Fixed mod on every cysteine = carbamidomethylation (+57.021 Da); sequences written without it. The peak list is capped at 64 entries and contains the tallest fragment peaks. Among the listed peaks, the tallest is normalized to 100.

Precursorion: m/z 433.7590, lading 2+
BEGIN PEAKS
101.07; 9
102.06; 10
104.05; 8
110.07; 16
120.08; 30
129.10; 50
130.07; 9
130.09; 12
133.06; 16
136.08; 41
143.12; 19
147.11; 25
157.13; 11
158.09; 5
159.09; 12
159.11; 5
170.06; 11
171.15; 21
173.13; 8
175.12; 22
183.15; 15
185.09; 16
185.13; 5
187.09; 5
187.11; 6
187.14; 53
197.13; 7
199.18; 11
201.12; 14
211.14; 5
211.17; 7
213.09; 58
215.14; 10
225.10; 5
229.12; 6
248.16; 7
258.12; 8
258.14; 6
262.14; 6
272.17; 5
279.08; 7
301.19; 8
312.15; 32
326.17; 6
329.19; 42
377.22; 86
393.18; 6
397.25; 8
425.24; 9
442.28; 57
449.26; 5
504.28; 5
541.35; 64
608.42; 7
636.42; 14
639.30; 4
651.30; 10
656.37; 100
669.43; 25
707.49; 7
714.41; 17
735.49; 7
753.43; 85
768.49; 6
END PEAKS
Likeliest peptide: IPDVIGPR (90%) / LPDVIGPR (10%)
The sequence fits with Ile and with Leu.
Modifications: none; Error: +1.5 ppm; Matched intensity: 51%; Residues whose order the peaks leave open: none
Peak annotations for the leading candidate:
175.12  y1+
272.17  y2+
329.19  y3+
442.28  y4+
541.35  y5+
656.37  y6+
753.43  y7+
377.22  y7++
211.14  b2+
326.17  b3+
425.24  b4+
158.09  y1-NH3+
183.15  a2+
397.25  a4+
185.09  internal PD-CO
213.09  internal PD
312.15  internal PDV

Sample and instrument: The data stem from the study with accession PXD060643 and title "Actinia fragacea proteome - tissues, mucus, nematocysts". The sample was obtained from Actinia fragacea. Conditions of this sample: extract: SDT buffer protein extract, trypsin digest. Proteins were proteolysed with trypsin. MS instrument: Q Exactive HF | fragmentation: HCD.